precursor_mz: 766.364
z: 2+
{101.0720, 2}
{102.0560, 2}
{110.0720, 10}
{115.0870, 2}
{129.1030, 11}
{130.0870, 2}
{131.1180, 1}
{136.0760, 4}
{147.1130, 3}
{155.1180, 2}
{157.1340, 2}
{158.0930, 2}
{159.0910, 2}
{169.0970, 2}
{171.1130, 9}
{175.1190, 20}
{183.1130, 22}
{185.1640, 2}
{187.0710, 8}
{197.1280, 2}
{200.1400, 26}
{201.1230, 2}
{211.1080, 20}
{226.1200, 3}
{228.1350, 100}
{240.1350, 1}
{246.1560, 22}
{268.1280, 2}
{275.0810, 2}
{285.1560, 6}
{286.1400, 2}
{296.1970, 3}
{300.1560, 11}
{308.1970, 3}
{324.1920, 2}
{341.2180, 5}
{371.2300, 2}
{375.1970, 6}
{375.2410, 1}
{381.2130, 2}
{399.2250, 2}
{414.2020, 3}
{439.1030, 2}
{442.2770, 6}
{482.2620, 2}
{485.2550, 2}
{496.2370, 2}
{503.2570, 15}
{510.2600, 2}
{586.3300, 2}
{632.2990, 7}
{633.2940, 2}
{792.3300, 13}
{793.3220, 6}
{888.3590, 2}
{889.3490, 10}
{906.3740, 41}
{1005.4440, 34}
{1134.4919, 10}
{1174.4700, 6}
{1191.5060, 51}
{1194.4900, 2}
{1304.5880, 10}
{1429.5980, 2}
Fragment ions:
  175.1190 y1 +R
  246.1560 y2 +A
  375.1970 y3 +E
  503.2570 y4 +Q
  632.2990 y5 +E
  792.3300 y6 +C(cam)
  906.3740 y7 +N
  1005.4440 y8 +V
  1134.4919 y9 +E
  1191.5060 y10 +G
  1304.5880 y11 +I
  228.1350 b2 +LN
  341.2180 b3 +I
  158.0930 y1-NH3
  888.3590 y7-H2O
  889.3490 y7-NH3
  1174.4700 y10-NH3
  211.1080 b2-NH3
  324.1920 b3-NH3
  381.2130 b4-NH3
  510.2600 b5-NH3
  200.1400 a2
  171.1130 IG internal
  187.0710 GE internal
  268.1280 GEV-H2O internal
  275.0810 NC(cam) internal
  285.1560 NIG internal
  286.1400 GEV internal
  300.1560 IGE internal
  399.2250 IGEV internal
  101.0720 Q immonium
  102.0560 E immonium
ID: LNIGEVNC(cam)EQEAR (almost certain, 99%)
Modified residues: carbamidomethylation on C8 | Intensity explained: 80% | Bond coverage: 11 of 12 | Protein: Disulfide isomerase (NCU06344, Q7S9W2) | Observed mass: 1530.713 Da | Order not fixed by the main ion series: L1-N2

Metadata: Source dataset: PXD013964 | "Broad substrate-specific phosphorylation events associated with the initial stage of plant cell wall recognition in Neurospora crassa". The sample is from Neurospora crassa. Proteins were cut into peptides with trypsin. Analysis was carried out on Q Exactive.